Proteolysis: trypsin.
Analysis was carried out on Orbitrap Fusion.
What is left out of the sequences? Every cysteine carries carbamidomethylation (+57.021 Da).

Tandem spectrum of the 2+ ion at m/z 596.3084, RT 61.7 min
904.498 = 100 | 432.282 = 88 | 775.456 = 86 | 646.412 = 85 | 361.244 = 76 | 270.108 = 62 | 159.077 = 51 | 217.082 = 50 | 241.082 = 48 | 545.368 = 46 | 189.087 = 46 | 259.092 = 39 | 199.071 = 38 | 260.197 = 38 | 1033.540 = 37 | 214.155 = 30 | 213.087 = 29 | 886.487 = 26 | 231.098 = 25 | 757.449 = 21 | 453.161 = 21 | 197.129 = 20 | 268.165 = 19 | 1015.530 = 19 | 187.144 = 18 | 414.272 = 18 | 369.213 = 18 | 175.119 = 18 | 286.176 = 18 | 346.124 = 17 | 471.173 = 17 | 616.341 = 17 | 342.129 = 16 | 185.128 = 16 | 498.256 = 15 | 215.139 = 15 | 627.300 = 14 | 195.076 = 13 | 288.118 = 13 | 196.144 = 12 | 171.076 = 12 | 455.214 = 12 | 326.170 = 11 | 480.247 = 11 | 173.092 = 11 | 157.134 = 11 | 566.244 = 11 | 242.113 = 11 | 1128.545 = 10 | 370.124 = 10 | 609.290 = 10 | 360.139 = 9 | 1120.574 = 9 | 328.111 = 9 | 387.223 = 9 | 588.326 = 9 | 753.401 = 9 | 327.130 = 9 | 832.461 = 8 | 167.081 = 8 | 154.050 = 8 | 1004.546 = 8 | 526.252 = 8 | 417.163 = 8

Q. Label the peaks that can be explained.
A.
- 157.134: internal-LA-CO
- 159.077: b2
- 173.092: internal-AT
- 185.128: internal-LA
- 187.144: internal-TL-CO
- 189.087: internal-SE-CO
- 197.129: internal-TL-H2O
- 199.071: internal-SE-H2O
- 213.087: internal-ET-H2O
- 215.139: internal-TL
- 217.082: internal-SE
- 231.098: internal-ET
- 241.082: internal-EE-H2O
- 259.092: internal-EE
- 260.197: y2
- 268.165: internal-TLA-H2O
- 270.108: b3-H2O
- 286.176: internal-TLA
- 288.118: b3
- 328.111: internal-SEE-H2O
- 342.129: internal-EET-H2O
- 346.124: internal-SEE
- 360.139: internal-EET
- 361.244: y3
- 387.223: internal-TLAT
- 414.272: y4-H2O
- 417.163: b4
- 432.282: y4
- 545.368: y5
- 646.412: y6
- 757.449: y7-H2O
- 775.456: y7
- 886.487: y8-H2O
- 904.498: y8
- 1015.530: y9-H2O
- 1033.540: y9
- 1120.574: y10

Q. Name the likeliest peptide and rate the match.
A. ASEEETLATIK
Conf.: confident